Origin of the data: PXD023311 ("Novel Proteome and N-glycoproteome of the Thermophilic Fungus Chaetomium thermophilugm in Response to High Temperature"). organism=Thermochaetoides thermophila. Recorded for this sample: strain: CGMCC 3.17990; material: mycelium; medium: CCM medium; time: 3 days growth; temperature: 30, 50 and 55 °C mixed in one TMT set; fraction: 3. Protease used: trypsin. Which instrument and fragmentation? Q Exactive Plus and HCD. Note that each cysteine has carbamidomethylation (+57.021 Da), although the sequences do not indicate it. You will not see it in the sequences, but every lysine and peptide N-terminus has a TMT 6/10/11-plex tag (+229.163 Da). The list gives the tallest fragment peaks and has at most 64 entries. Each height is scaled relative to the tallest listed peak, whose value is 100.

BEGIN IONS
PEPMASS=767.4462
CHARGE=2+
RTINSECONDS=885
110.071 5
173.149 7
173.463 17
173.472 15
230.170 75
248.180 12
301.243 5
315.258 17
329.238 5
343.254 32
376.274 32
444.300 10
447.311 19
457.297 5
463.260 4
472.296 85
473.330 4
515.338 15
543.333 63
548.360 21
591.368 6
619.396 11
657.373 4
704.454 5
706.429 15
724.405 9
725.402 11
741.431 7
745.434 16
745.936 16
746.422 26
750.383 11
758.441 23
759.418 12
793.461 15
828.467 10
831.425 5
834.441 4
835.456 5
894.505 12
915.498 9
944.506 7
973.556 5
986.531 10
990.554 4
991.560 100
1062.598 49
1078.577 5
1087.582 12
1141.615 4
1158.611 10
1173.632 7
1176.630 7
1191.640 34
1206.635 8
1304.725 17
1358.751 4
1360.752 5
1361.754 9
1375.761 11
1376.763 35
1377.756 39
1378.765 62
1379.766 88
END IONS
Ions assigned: y(1) +K = 376.274, y(2) +A = 447.311, y(3) +T = 548.360, y(4) +A = 619.396, y(5) +S = 706.429, y(6) +S = 793.461, y(7) +T = 894.505, y(8) +P = 991.560, y(9) +A = 1062.598, y(10) +E = 1191.640, b(1) +L = 343.254, b(2) +E = 472.296, b(3) +A = 543.333, b(5) +PT = 741.431, b(6) +S = 828.467, b(7) +S = 915.498, b(8) +A = 986.531, b(9) +T = 1087.582, b(10) +A = 1158.611, y(8)-H2O = 973.556, y(10)-H2O = 1173.632, a(1) = 315.258, a(2) = 444.300, a(3) = 515.338, precursor-H2O++ = 758.441, tag ion = 230.170
Top hit: LEAPTSSATAK - almost certain, 99%
Molecular formula: C61[13C]8H118N14[15N]2O22 | Error: -2.4 ppm | Protein's organism: Chaetomium thermophilum | Observed mass: 1532.878 Da | Order taken from the database: none